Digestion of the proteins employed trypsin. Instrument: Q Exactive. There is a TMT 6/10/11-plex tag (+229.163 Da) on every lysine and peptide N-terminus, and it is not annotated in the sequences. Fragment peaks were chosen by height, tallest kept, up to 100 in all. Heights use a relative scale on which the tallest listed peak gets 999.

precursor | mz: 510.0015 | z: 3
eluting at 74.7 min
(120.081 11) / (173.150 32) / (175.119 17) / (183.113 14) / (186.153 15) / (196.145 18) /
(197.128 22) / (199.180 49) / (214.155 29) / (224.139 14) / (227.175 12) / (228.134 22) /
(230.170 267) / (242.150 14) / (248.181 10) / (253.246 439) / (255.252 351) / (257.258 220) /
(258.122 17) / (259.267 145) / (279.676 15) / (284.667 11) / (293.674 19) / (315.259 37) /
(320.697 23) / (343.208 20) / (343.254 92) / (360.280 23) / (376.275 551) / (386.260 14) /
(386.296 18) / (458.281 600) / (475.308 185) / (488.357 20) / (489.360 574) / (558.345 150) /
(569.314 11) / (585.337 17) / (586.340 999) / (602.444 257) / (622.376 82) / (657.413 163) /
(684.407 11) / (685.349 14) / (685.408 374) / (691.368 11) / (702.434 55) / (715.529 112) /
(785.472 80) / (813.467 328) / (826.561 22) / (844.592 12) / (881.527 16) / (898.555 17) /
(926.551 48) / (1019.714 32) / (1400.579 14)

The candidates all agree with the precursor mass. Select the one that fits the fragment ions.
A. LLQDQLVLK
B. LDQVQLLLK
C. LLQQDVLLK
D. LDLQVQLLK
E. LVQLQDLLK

The answer is B, LDQVQLLLK. b and y ions matched in the spectrum: 3 for A, 10 for B, 5 for C, 6 for D and 5 for E.

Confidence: 99%
Fragment matches:
586.34	b3
458.28	b2
489.36	y2
376.28	y1
685.41	b4
813.47	b5
230.17	cleaved tag
602.44	y3
657.41	a4
558.35	a3
715.53	y4
343.25	b1
785.47	a5
199.18	internal LL-CO
926.55	b6
315.26	a1
214.16	internal QL-CO
826.56	y5-NH3
228.13	internal QV
898.56	a6
242.15	internal QL
227.18	internal LL
569.31	b3-NH3